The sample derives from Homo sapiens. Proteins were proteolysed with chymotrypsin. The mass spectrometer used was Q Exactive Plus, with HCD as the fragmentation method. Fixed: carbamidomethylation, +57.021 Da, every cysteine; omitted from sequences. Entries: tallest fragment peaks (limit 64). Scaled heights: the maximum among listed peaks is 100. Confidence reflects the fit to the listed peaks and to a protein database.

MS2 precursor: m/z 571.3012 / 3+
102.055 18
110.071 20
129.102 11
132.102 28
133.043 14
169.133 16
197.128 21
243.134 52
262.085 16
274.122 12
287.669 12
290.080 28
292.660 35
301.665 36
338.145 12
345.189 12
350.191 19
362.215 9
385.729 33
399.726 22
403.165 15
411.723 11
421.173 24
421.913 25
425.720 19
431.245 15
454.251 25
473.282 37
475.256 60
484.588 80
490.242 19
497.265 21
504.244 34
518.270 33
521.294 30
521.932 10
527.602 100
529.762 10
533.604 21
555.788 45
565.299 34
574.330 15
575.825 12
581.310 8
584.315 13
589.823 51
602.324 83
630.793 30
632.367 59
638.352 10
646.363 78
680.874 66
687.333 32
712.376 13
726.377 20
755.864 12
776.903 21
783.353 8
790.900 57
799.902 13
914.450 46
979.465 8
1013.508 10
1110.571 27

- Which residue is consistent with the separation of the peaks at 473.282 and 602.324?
  The difference is 129.042, which corresponds to glutamate (E), residue mass 129.043.

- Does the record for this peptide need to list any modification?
  No reportable modification.

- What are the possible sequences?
  RTSKEPVSRHLCEL (prob. 99%)

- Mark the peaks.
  [(102.06, "immonium E"), (110.07, "immonium H"), (132.10, "y1"), (133.04, "immonium C(cam)"), (169.13, "internal-PV-CO"), (197.13, "internal-PV"), (243.13, "y2-H2O"), (262.09, "internal-CE-CO"), (274.12, "internal-LC"), (290.08, "internal-CE"), (292.66, "b5-H2O 2+"), (301.67, "b5 2+"), (345.19, "b3"), (350.19, "b6 2+"), (399.73, "b7 2+"), (403.17, "y3-H2O"), (421.17, "y3"), (473.28, "b4"), (521.29, "b9 2+"), (555.79, "y9 2+"), (565.30, "precursor-H2O 3+"), (574.33, "a5"), (581.31, "b10-NH3 2+"), (584.32, "b5-H2O"), (589.82, "b10 2+"), (602.32, "b5"), (646.36, "b11 2+"), (726.38, "b12 2+"), (790.90, "b13 2+"), (914.45, "y7"), (1013.51, "y8"), (1110.57, "y9")]